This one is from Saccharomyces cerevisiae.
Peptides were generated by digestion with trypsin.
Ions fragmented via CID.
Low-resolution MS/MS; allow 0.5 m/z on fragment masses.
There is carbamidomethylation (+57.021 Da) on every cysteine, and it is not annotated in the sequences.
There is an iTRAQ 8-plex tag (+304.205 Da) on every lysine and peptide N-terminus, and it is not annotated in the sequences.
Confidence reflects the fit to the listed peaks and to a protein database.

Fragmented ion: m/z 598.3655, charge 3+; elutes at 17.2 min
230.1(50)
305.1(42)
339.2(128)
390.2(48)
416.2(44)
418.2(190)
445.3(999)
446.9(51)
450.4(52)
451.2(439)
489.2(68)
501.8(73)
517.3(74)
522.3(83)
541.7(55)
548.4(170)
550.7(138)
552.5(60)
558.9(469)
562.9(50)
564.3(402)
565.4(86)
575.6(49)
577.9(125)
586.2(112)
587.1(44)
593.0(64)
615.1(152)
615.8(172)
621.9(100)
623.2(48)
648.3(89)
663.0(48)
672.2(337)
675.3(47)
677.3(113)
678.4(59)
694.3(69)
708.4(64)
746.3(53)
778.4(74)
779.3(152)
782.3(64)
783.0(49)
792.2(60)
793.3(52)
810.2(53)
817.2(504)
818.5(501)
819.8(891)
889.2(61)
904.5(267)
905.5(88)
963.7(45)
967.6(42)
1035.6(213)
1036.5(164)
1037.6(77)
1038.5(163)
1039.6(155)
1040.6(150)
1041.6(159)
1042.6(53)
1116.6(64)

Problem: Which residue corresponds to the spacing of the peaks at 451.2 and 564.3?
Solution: The residue matching the gap of 113.1 is leucine or isoleucine (L/I), residue mass 113.1.

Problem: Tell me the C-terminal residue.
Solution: K (lysine).

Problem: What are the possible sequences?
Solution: {"RSEPDLNILK": "98%"}

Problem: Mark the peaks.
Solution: b3++ or y3++ at 339.2, b5++ at 445.3, y1 at 451.2, b2 at 548.4, y7++ or b7++ at 558.9, y2 at 564.3, y2 13C at 565.4, b8++ at 615.8, y8++ at 623.2, b9++ at 672.2, b3 at 677.3, b3 13C at 678.4, y5 at 904.5, y5 13C at 905.5